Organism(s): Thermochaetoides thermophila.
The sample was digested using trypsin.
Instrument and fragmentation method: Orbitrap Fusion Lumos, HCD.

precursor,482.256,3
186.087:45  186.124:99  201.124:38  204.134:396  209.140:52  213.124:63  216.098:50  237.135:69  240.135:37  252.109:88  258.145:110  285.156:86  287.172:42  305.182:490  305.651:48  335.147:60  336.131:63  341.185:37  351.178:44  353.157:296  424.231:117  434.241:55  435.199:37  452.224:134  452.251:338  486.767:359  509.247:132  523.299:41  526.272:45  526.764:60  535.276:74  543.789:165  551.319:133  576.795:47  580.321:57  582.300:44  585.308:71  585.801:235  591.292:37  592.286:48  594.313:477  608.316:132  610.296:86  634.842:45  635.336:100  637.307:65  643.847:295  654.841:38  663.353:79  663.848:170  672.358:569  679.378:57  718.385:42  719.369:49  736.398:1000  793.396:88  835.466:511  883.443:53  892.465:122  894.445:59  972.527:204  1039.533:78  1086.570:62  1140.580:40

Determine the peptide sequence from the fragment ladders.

The precursor has m/z 482.256 and charge 3+, which gives a neutral mass of 1443.746 Da.

We read the y series from the C-terminus, starting from water plus a proton (19.018):
y2 204.134: +185.116 = perhaps G + K (order unknown)
y3 305.182: +101.048 = T
y4 452.251: +147.069 = F
y5 551.319: +99.068 = V
y6 679.378: +128.059 = Q
y7 736.398: +57.020 = G
y8 835.466: +99.068 = V
y9 972.527: +137.061 = H
y10 1086.570: +114.043 = N
Between the last y ion and the whole peptide (MH+): 358.18 = a stretch that the mass alone does not identify

b ladder from the N-terminus, baseline proton = 1.007:
b? 258.145: +257.138 = perhaps E + K, or R + T (order unknown)
b? 610.296: +352.151 = a stretch that the mass alone does not identify
b? 894.445: +284.149 = perhaps Q + R (order unknown)
b? 1140.580: +246.135 = perhaps F + V (order unknown)
From the last b ion up to MH+ less water: 286.16 = a stretch that the mass alone does not identify

Across the two ladders, b 258.145 to the complement of y 1086.570: 101.05 = T

The steps fix <257.138>TNHVGQVFT<185.116>, where a mass stands for residues that they leave open.

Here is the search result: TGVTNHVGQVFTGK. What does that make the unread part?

257.138 Da is TGV, whose residues add up to 257.138.
185.116 Da is GK, whose residues add up to 185.116.
Whole peptide: calculated 1443.747 Da, measured 1443.746.

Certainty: 99%
Annotated peaks: int(GQ) = 186.087 | y2-H2O = 186.124 | int(VT) = 201.124 | y2 = 204.134 | int(HV-CO) = 209.140 | int(TN) = 216.098 | int(HV) = 237.135 | b3-H2O = 240.135 | int(NH) = 252.109 | b3 = 258.145 | int(VGQ) = 285.156 | y3-H2O = 287.172 | y3 = 305.182 | b6++ = 305.651 | int(TNH-H2O) = 335.147 | b4-H2O = 341.185 | int(NHV) = 351.178 | int(TNH) = 353.157 | y4-H2O = 434.241 | int(VTNH) = 452.224 | y4 = 452.251 | y9++ = 486.767 | y10-NH3++ = 535.276 | y10++ = 543.789 | y5 = 551.319 | a6 = 582.300 | y11-H2O++ = 585.308 | y11-NH3++ = 585.801 | b6-H2O = 592.286 | y11++ = 594.313 | b6 = 610.296 | y12-H2O++ = 634.842 | y12-NH3++ = 635.336 | y12++ = 643.847 | y13-H2O++ = 663.353 | y13-NH3++ = 663.848 | y13++ = 672.358 | y6 = 679.378 | y7-H2O = 718.385 | y7-NH3 = 719.369 | y7 = 736.398 | y8 = 835.466 | b9 = 894.445 | y9 = 972.527 | y10 = 1086.570 | b11 = 1140.580